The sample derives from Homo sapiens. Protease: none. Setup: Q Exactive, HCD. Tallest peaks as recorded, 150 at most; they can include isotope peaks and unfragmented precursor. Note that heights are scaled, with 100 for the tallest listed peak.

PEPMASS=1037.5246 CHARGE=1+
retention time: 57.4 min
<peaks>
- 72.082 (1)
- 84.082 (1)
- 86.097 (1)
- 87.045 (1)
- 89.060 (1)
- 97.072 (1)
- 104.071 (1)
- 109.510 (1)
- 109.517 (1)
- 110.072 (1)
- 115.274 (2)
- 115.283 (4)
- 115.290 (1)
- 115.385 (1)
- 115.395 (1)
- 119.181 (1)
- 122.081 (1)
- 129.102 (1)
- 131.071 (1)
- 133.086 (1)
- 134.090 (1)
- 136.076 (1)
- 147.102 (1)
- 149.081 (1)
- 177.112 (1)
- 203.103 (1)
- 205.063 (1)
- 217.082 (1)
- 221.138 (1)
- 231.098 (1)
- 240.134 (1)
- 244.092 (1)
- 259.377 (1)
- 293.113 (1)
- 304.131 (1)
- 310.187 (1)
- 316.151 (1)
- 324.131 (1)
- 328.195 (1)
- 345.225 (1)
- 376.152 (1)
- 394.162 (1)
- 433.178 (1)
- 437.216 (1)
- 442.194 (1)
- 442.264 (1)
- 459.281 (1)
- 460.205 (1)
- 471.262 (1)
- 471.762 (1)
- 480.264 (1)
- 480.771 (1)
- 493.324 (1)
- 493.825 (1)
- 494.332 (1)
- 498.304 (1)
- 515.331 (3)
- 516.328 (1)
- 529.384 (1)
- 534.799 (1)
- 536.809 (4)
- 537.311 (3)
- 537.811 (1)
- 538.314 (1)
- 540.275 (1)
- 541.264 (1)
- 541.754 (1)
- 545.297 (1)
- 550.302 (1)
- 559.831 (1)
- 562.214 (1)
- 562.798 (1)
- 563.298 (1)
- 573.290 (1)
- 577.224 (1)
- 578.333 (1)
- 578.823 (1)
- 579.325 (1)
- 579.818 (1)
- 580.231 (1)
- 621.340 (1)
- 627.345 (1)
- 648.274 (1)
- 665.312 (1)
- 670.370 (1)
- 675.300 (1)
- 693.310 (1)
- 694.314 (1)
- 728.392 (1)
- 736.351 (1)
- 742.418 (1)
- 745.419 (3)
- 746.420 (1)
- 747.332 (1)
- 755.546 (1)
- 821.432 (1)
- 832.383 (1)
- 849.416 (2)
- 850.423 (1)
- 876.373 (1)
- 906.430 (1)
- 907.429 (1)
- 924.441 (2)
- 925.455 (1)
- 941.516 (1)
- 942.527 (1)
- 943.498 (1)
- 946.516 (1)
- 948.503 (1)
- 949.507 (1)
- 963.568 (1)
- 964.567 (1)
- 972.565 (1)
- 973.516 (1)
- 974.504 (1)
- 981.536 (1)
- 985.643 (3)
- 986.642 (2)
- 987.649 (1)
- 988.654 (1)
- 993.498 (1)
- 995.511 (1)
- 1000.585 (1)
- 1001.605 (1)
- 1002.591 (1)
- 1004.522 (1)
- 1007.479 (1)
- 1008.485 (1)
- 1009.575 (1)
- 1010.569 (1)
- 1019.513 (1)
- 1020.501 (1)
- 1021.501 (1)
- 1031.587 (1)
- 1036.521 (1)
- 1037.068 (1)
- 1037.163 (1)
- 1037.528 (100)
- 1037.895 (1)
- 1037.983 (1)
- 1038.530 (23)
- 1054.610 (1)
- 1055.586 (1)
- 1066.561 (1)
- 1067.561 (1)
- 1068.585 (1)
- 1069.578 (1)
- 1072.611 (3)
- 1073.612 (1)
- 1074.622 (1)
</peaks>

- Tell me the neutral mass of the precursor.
  1036.517 Da = 1 × (m/z − 1.00728).

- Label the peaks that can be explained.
  - 345.225: y3
- 515.331: y5
- 745.419: y7
- 293.113: b2
- 394.162: b3
- 580.231: b5
- 693.310: b6
- 849.416: b7
- 906.430: b8
- 498.304: y5-17
- 627.345: y6-17
- 728.392: y7-17
- 562.214: b5-18
- 675.300: b6-18
- 832.383: b7-17
- 665.312: a6
- 1019.513: precursor-18
- 1020.501: precursor-17
- 1037.528: precursor
- 86.097: L/I immonium
- 136.076: Y immonium
- 694.314: b6 isotope
- 746.420: y7 isotope
- 850.423: b7 isotope
- 907.429: b8 isotope
- 1021.501: precursor-17 isotope
- 1038.530: precursor isotope

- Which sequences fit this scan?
  YETEGIRGL
Confidence: high

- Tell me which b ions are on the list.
  b2, b3, b5, b6, b7 and b8.

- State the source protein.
  DNA replication licensing factor MCM6 (MCM6, Q14566), residues 276 to 284.

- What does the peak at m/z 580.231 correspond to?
  Peak m/z 580.231 -> b5: the first 5 residues (YETEG), charge 1+.